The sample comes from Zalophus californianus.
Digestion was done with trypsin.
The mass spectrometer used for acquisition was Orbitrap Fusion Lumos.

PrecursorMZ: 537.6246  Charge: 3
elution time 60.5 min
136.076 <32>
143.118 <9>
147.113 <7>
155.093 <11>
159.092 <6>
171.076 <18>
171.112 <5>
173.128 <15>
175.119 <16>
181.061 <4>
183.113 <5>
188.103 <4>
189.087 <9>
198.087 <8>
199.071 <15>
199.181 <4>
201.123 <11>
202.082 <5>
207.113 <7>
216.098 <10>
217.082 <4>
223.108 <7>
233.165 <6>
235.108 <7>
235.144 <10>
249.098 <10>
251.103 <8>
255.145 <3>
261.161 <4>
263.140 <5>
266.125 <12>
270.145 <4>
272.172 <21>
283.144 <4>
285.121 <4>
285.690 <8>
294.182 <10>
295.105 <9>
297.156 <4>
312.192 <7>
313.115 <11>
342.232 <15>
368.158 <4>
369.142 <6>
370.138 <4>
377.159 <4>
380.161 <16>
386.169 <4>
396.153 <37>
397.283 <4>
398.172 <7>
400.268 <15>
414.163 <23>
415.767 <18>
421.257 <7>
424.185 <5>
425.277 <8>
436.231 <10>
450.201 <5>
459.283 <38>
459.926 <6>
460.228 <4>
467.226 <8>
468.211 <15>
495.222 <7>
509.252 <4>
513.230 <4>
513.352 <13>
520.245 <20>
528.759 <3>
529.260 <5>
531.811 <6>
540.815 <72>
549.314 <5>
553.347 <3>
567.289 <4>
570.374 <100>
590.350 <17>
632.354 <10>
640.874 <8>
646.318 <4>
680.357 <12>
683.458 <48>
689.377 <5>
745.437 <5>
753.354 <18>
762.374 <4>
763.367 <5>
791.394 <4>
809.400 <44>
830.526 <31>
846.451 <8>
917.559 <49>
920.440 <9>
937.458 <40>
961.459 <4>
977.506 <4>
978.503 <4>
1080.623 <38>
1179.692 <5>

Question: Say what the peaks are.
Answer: 175.119 (y(1)), 272.172 (y(2)), 400.268 (y(3)), 513.352 (y(4)), 570.374 (y(5)), 285.690 (y(5)(2+)), 683.458 (y(6)), 342.232 (y(6)(2+)), 830.526 (y(7)), 415.767 (y(7)(2+)), 917.559 (y(8)), 459.283 (y(8)(2+)), 1080.623 (y(9)), 540.815 (y(9)(2+)), 1179.692 (y(10)), 590.350 (y(10)(2+)), 640.874 (y(11)(2+)), 217.082 (b(2)), 255.145 (y(2)-NH3), 553.347 (y(5)-NH3), 531.811 (y(9)-H2O(2+)), 632.354 (y(11)-NH3(2+)), 689.377 (y(12)-NH3(2+)), 199.071 (b(2)-H2O), 313.115 (b(3)-H2O), 414.163 (b(4)-H2O), 513.230 (b(5)-H2O), 189.087 (a(2)), 143.118 (int(LG-CO)), 171.112 (int(LG)), 173.128 (int(TV-CO)), 183.113 (int(TV-H2O)), 188.103 (int(NT-CO)), 198.087 (int(NT-H2O)), 201.123 (int(TV)), 202.082 (int(SN)), 207.113 (int(SF-CO)), 216.098 (int(NT)), 223.108 (int(YS-CO)), 233.165 (int(FL-CO)), 235.108 (int(SF)), 235.144 (int(VY-CO)), 251.103 (int(YS)), 261.161 (int(FL)), 263.140 (int(VY)), 380.161 (int(YSF-H2O)), 398.172 (int(YSF)), 136.076 (Y immonium)

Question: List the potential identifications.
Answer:
1. ESNTVYSFLGLKPR [99%]

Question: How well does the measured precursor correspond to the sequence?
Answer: m/z calculated: 537.6227. Resulting error: +3.4 ppm.

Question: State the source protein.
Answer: SH3 domain-binding glutamic acid-rich-like protein 2 (SH3BGRL2, A0A6J2DYS5), residues 210 to 223.